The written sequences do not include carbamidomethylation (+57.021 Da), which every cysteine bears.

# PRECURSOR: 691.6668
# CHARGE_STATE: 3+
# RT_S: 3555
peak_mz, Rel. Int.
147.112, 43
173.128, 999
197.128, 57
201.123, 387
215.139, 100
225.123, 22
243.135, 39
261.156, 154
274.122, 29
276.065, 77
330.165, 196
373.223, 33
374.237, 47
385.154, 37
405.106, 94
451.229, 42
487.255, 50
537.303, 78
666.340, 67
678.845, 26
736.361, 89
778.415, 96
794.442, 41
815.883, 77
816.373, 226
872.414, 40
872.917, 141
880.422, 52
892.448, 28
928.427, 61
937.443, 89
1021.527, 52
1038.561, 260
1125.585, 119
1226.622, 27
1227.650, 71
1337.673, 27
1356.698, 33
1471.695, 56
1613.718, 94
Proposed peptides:
- SLEICDETSPFKEYLNK: 0.99
PTMs: only the fixed ones
Formula: C91H141N21O32S
Monoisotopic mass: 2071.9772 Da
Explained intensity: 77%
Cleavages seen: 12 of 16
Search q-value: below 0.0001
From protein: Glycoprotein X (SMACR_09266, A0A8S8ZG85)
Species: Sordaria macrospora
Neutral mass: 2071.979 Da
Stretches of unproven order: S1-L2, C5-E7, P10-F11
Assigned peaks: 147.112: y1 | 173.128: a2 | 201.123: b2 | 215.139: internal LE-CO | 225.123: internal LE-H2O | 243.135: internal LE | 261.156: y2 | 274.122: internal IC | 276.065: internal CD | 330.165: b3 | 373.223: internal PFK | 374.237: y3 | 405.106: internal CDE | 537.303: y4 | 666.340: y5 | 778.415: internal PFKEYL | 794.442: y6 | 815.883: y13++ | 872.414: y14++ | 928.427: y15-NH3++ | 1021.527: y8-NH3 | 1038.561: y8 | 1125.585: y9 | 1226.622: y10 | 1337.673: y11-H2O | 1613.718: y13-NH3

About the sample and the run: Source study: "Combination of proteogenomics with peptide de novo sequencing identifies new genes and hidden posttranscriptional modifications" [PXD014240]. Source organism: Sordaria macrospora. Sample conditions: strain: R19027 (wild type); genotype: wild type; genome: PRJNA391581; material: mycelium; time: 7 days; medium: BMM liquid medium; method: trypsin digestion, pH 8. For digestion, trypsin was used.